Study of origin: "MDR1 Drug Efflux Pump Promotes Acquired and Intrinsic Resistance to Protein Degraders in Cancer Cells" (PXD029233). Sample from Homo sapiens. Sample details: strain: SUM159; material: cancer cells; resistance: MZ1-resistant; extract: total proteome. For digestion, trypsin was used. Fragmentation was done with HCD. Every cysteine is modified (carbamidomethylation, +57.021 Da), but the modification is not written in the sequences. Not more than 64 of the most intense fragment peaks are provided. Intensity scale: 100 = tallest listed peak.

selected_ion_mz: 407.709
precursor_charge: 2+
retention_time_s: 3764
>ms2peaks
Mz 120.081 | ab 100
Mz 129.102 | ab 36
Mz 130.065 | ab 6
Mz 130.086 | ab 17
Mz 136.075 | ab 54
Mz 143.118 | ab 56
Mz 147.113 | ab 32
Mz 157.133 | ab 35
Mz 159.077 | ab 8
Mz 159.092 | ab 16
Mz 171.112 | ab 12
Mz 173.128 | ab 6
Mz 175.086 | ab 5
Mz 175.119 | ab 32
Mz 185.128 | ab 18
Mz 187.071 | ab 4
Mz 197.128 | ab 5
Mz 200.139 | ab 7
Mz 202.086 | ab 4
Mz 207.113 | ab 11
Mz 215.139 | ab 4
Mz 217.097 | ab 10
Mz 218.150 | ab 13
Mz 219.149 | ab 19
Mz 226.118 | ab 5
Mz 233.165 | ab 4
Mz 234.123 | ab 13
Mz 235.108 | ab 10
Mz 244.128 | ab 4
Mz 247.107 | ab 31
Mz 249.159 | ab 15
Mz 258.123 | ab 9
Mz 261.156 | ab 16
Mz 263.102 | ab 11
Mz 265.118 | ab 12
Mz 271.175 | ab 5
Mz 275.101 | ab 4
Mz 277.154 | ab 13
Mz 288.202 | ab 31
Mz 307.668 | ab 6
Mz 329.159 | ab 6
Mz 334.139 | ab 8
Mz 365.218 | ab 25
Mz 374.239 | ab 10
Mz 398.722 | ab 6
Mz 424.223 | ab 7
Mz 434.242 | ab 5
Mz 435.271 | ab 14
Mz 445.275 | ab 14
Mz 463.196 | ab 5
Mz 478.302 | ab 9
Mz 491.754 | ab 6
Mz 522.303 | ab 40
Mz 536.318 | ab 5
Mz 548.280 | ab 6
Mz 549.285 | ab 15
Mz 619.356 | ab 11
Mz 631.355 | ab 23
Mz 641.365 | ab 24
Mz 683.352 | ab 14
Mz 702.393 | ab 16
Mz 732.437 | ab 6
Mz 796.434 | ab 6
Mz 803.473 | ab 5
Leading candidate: KAYSM[Oxidation]AK
Conf.: highly likely, 90%
Modifications: oxidation on M5 | Calculated monoisotopic mass: 813.4055 Da | From protein: Profilin-2 (PFN2, P35080) | Position in protein: 127-133 | Stretches of unproven order: K1-A2, Y3-M5
Interpreted peaks: 147.113 y1 +K, 218.150 y2 +A, 200.139 b2 +KA, 129.102 y1-18, 130.086 y1-17, 136.075 immonium Y